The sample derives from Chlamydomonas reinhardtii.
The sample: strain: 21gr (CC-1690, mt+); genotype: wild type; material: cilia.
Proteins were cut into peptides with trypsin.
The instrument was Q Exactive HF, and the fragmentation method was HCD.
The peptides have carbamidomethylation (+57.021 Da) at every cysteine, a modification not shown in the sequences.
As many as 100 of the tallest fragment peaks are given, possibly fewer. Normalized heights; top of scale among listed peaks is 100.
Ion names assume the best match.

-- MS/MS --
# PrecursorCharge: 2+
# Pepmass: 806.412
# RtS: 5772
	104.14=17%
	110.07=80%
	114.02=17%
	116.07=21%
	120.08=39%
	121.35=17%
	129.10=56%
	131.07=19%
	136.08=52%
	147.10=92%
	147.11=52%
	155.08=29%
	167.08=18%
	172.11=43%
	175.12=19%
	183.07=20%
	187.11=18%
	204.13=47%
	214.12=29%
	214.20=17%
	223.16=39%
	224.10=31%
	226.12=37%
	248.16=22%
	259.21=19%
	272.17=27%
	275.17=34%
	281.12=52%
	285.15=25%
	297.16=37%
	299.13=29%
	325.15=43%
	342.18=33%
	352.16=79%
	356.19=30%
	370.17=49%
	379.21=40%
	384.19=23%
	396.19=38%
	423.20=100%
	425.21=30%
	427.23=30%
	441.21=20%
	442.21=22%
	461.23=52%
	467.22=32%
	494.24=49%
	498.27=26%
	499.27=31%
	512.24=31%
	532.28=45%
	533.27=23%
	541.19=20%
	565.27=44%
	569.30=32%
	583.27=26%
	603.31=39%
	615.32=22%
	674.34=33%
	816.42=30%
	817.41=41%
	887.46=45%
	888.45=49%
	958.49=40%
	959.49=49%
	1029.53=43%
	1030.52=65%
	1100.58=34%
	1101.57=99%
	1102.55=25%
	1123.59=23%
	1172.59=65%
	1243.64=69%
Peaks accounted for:
y1	147.11
y2	204.13
y3	275.17
y5	461.23
y6	532.28
y7	603.31
y8	674.34
y10	816.42
y11	887.46
y12	958.49
y13	1029.53
y14	1100.58
b4	299.13
b5	370.17
b6	441.21
b7	512.24
y1-H2O	129.10
y2-NH3	187.11
b3-H2O	224.10
b4-H2O	281.12
b5-H2O	352.16
b6-H2O	423.20
b7-H2O	494.24
b8-H2O	565.27
a3	214.12
a5	342.18
internal PGA	226.12
internal AAAA	285.15
internal PGAA	297.16
Candidate: SGPGAAAAAAAAAAAAGEAGK, very strong, 99%
Modified residues: none
Chemical formula: C66H110N22O25
Calculated mass: 1610.8012 Da
Backbone bonds with an ion: 15 of 20
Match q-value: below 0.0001
From protein: Cilia- and flagella-associated protein 46 (CFAP46, A8ICS9)
Observed mass: 1610.809 Da
Stretches of unproven order: S1-G4, G17-E18